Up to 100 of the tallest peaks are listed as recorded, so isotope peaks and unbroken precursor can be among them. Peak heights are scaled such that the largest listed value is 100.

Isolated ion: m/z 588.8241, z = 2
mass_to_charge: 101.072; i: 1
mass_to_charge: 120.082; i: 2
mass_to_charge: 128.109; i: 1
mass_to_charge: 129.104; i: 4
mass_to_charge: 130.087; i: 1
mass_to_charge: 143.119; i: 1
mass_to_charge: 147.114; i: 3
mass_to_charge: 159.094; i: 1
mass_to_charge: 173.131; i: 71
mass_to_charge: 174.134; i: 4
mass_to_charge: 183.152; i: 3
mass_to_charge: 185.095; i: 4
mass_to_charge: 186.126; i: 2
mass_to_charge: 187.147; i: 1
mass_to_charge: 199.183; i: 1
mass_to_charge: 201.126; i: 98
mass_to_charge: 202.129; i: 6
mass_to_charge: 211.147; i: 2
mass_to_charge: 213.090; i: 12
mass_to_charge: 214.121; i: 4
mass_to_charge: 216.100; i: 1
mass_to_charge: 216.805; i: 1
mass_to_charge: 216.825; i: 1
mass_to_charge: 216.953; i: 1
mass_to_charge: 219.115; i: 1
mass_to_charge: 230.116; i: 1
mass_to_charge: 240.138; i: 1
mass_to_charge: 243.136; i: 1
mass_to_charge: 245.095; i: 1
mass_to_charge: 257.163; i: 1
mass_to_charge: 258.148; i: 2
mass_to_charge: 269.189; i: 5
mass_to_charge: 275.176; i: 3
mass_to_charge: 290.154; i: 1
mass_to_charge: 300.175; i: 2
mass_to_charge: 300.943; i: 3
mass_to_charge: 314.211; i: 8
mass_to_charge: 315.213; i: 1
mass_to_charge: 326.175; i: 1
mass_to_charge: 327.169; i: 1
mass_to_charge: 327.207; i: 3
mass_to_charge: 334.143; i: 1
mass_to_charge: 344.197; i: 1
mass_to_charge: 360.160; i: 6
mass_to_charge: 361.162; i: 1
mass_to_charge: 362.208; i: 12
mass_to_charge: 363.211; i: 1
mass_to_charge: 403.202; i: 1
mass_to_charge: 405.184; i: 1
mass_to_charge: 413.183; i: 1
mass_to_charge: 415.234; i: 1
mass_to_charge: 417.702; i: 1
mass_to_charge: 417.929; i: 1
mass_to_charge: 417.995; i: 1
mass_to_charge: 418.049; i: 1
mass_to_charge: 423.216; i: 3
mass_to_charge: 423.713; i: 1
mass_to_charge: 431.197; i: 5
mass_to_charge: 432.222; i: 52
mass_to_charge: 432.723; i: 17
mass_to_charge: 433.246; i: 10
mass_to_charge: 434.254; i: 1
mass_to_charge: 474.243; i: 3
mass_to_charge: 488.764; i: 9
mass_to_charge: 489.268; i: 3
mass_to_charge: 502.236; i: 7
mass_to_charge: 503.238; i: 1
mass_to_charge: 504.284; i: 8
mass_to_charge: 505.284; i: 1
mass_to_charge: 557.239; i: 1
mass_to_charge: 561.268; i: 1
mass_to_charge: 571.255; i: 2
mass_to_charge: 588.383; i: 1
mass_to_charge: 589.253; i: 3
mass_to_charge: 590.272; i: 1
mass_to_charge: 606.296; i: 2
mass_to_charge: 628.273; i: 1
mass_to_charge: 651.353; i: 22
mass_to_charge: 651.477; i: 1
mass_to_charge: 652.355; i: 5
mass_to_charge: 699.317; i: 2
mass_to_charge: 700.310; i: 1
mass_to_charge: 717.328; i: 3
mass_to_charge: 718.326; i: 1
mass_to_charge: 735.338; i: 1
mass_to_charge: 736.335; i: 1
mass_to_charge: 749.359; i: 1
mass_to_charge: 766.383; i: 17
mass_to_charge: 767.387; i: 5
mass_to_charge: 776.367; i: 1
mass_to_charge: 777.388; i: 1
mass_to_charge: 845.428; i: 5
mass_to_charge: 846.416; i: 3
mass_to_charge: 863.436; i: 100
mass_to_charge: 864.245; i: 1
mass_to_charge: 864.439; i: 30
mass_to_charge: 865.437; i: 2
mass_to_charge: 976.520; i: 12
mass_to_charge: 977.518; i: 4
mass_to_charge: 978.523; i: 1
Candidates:
1) SLLPDFAASQK (prob. 99%)
Modified residues: none | Elemental formula: C53H85N13O17 | Calculated mass: 1175.6186 Da | Precursor mass error: +12.7 ppm | Matched intensity: 91% | Backbone bonds with an ion: 9 of 10 | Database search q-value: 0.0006 | Neutral mass: 1175.634 Da
Identified fragments: 147.114: y1 | 275.176: y2 | 362.208: y3 | 433.246: y4 | 504.284: y5 | 651.353: y6 | 766.383: y7 | 863.436: y8 | 432.222: y8++ | 976.520: y9 | 488.764: y9++ | 201.126: b2 | 314.211: b3 | 129.104: y1-H2O | 130.087: y1-NH3 | 257.163: y2-H2O | 258.148: y2-NH3 | 344.197: y3-H2O | 415.234: y4-H2O | 749.359: y7-NH3 | 845.428: y8-H2O | 846.416: y8-NH3 | 423.216: y8-H2O++ | 423.713: y8-NH3++ | 173.131: a2 | 183.152: int LP-CO | 185.095: int PD-CO | 211.147: int LP | 213.090: int PD | 216.100: int SQ | 219.115: int FA | 230.116: int AAS | 290.154: int FAA | 326.175: int LPD | 334.143: int DFA | 360.160: int PDF | 405.184: int DFAA | 431.197: int PDFA | 502.236: int PDFAA | 101.072: imm. Q | 120.082: imm. F | 174.134: a2 isotope | 202.129: b2 isotope | 315.213: b3 isotope | 361.162: int PDF isotope | 363.211: y3 isotope | 432.723: y8++ isotope | 489.268: y9++ isotope | 503.238: int PDFAA isotope | 505.284: y5 isotope | 652.355: y6 isotope | 767.387: y7 isotope | 864.439: y8 isotope | 865.437: y8 2nd isotope | 977.518: y9 isotope | 978.523: y9 2nd isotope

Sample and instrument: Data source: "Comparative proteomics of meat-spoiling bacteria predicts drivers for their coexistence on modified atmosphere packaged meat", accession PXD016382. Conditions of this sample: material: bacterial cells; medium: meat simulation medium; time: exponential growth phase. Digestion: trypsin. The measurements used Q Exactive HF-X as the mass spectrometer and HCD for fragmentation.